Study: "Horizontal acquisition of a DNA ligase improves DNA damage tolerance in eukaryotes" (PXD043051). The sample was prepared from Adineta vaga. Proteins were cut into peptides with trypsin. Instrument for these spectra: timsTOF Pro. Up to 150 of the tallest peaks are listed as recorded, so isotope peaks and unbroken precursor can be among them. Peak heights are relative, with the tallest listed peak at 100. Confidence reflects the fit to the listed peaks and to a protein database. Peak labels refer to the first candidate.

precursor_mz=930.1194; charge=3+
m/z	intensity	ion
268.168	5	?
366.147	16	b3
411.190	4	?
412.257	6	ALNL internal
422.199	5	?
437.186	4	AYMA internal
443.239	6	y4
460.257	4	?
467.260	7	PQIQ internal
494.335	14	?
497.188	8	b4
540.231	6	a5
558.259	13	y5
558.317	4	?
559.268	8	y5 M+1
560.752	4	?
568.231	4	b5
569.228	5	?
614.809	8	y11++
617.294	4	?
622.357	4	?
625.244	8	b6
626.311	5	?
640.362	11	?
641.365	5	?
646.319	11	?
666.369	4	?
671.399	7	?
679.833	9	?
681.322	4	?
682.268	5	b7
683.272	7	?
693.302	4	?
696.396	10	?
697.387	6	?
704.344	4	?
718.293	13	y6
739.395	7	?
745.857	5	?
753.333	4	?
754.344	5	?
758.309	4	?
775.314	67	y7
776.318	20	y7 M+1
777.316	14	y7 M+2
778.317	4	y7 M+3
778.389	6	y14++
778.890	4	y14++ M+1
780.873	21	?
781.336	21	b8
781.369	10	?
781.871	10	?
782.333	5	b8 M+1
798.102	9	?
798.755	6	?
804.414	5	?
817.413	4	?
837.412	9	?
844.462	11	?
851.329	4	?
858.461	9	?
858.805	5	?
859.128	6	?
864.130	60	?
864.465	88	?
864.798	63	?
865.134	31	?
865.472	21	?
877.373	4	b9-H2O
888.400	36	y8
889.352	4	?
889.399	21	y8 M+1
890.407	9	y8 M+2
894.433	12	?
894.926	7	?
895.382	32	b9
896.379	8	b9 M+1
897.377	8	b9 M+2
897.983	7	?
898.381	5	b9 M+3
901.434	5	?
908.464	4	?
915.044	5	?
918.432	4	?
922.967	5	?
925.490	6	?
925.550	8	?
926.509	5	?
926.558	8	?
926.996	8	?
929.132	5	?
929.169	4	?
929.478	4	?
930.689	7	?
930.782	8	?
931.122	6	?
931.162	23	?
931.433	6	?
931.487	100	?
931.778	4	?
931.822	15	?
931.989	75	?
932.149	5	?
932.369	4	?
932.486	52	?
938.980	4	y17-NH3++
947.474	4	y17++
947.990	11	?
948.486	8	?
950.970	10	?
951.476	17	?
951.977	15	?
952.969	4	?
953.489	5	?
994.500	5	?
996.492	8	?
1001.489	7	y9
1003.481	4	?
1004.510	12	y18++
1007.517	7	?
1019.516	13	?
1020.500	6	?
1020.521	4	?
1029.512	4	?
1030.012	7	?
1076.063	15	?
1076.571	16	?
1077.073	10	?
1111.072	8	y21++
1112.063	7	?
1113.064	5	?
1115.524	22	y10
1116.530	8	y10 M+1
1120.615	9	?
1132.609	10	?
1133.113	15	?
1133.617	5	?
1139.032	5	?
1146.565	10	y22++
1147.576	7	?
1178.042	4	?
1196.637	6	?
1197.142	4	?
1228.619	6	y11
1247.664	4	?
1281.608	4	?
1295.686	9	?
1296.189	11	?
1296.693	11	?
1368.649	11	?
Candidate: MAYMAGGVNPQIQQALNLLGC(cam)N(deam)GPNR, probability 0.95
Mods: carbamidomethylation on C21 and deamidation on N22
Chemical formula: C117H190N36O37S3
Error: +3.9 ppm
Backbone bonds with an ion: 16 of 25